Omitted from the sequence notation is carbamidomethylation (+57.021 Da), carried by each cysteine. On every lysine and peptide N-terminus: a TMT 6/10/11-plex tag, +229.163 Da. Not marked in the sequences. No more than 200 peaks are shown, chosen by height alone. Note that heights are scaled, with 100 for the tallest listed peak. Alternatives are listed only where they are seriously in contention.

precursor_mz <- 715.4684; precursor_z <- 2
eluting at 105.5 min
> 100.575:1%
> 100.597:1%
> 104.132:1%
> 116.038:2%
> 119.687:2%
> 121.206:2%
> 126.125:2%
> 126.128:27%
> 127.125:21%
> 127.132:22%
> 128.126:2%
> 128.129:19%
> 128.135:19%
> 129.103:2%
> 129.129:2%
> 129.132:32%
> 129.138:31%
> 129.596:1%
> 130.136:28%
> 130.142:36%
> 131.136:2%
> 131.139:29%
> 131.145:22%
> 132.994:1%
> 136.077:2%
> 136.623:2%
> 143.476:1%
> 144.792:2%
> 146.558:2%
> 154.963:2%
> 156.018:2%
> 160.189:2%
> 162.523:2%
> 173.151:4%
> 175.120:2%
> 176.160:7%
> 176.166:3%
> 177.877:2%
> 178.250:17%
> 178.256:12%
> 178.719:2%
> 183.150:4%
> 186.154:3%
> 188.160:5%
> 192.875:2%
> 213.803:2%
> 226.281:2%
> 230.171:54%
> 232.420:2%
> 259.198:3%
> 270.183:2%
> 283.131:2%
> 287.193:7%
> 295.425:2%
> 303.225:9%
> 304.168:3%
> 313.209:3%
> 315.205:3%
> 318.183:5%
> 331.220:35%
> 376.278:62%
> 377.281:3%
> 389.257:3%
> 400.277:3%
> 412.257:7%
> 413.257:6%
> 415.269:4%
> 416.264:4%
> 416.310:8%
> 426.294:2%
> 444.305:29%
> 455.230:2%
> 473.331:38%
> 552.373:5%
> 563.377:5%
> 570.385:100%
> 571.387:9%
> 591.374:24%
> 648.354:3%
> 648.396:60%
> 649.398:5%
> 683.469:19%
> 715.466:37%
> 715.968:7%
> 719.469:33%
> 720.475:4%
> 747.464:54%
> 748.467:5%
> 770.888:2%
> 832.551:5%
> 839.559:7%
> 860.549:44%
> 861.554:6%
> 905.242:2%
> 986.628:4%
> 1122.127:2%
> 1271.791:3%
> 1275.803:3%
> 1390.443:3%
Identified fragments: 376.278 = y1 +K, 473.331 = y2 +P, 570.385 = y3 +P, 683.469 = y4 +L, 839.559 = y6 +GV, 986.628 = y7 +F, 331.220 = b1 +T, 444.305 = b2 +L, 591.374 = b3 +F, 648.396 = b4 +G, 747.464 = b5 +V, 860.549 = b6 +L, 552.373 = y3-H2O, 426.294 = b2-H2O, 303.225 = a1, 416.310 = a2, 563.377 = a3, 719.469 = a5, 832.551 = a6, 715.466 = precursor²⁺, 270.183 = internal GVL, 304.168 = internal FGV, 318.183 = internal LFG, 230.171 = tag ion, 126.125 = reporter, 126.128 = reporter, 127.125 = reporter, 127.132 = reporter, 128.126 = reporter, 128.129 = reporter, 128.135 = reporter, 129.129 = reporter, 129.132 = reporter, 129.138 = reporter, 130.136 = reporter, 130.142 = reporter, 131.136 = reporter, 131.139 = reporter, 131.145 = reporter, 377.281 = y1 iso1, 571.387 = y3 iso1, 649.398 = b4 iso1, 715.968 = precursor²⁺ iso1, 720.475 = a5 iso1, 748.467 = b5 iso1, 861.554 = b6 iso1
Call: TLFGVLPPK, near certain
Chemical formula: C64[13C]8H118N12[15N]2O15
Precursor mass error: +7.8 ppm
Organism: Desulfitobacterium hafniense
Precursor neutral mass: 1428.922 Da
Order taken from the database: none

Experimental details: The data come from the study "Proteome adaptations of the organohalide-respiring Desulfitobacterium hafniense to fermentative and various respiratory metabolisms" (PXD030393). The sample material stems from Desulfitobacterium hafniense DCB-2. Sample details: strain: DCB-2; material: cells; extract: OFF-Gel peptide fraction; fraction: 12. The peptides come from proteins digested with trypsin. Data were collected with HCD fragmentation on Orbitrap Fusion Lumos.